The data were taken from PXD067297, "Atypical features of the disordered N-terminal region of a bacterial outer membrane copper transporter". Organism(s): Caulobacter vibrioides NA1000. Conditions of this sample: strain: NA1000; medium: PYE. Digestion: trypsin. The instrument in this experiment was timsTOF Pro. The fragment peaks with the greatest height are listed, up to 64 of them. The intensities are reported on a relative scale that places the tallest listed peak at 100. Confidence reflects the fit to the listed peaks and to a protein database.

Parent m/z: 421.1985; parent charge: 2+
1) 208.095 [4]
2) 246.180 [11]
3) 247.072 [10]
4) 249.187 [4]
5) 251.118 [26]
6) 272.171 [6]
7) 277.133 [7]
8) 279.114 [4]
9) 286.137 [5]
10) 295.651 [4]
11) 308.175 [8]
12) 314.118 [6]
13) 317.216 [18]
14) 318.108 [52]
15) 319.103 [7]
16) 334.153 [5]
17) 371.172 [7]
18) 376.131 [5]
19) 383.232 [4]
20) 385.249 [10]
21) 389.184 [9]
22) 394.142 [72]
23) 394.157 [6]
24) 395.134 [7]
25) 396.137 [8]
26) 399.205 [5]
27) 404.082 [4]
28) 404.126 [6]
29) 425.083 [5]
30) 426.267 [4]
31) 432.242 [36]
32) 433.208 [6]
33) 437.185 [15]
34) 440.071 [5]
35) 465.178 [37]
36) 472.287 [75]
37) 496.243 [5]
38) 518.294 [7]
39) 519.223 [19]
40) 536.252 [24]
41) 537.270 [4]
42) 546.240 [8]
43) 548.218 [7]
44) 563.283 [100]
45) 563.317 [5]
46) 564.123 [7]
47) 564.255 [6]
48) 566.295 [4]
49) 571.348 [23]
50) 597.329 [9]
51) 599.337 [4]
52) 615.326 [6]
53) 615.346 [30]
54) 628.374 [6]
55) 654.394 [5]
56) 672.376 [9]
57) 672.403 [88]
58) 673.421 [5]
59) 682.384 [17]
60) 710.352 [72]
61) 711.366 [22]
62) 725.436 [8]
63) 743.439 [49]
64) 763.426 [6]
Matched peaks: 246.180 y2, 317.216 y3, 432.242 y4, 563.283 y5, 710.352 y6, 279.114 b2, 251.118 a2, 286.137 internal-DAV, 318.108 internal-MDA, 394.142 internal-FMD, 465.178 internal-FMDA
Likeliest peptide: MFMDAVK (0.98)
Modified residues: none
Monoisotopic mass: 840.3874 Da
Intensity explained: 41%
Backbone bonds with an ion: 5 of 6
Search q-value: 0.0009
Measured neutral mass: 840.382 Da